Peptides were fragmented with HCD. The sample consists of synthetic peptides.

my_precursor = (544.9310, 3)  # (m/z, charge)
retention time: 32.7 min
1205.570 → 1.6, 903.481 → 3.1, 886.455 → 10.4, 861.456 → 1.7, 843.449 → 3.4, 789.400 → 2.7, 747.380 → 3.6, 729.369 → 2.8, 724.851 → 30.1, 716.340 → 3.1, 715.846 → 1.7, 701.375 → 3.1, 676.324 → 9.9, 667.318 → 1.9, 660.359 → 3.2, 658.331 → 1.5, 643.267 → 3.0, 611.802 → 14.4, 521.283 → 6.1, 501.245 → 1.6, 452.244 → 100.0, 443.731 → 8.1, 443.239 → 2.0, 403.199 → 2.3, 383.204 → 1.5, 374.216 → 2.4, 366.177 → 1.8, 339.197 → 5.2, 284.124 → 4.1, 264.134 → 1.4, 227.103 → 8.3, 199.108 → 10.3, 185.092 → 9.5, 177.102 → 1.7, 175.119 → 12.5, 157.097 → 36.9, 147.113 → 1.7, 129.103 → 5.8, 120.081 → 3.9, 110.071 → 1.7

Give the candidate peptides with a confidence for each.
SPPEGFDPERFGAAR
Match probability: 0.99

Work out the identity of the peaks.
452.24  y8 2+
157.10  a2
724.85  y13 2+
611.80  y11 2+
175.12  y1
886.46  y8-NH3
199.11  int PE-CO
676.32  y12 2+
185.09  b2
227.10  int PE
443.73  y8-NH3 2+
521.28  y5
339.20  y6 2+
284.12  int PEG
120.08  F immonium
660.36  y6-NH3
903.48  y8
716.34  y13-NH3 2+
789.40  y7-NH3
374.22  y4
443.24  y8-H2O 2+
667.32  y12-H2O 2+
715.85  y13-H2O 2+
1205.57  y11-NH3
501.25  y9-NH3 2+
658.33  int PERFGA
383.20  int PER
264.13  b3-H2O

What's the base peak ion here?
Assignment for m/z 452.244: y8 2+, i.e. the last 8 residues (PERFGAAR), charge 2+.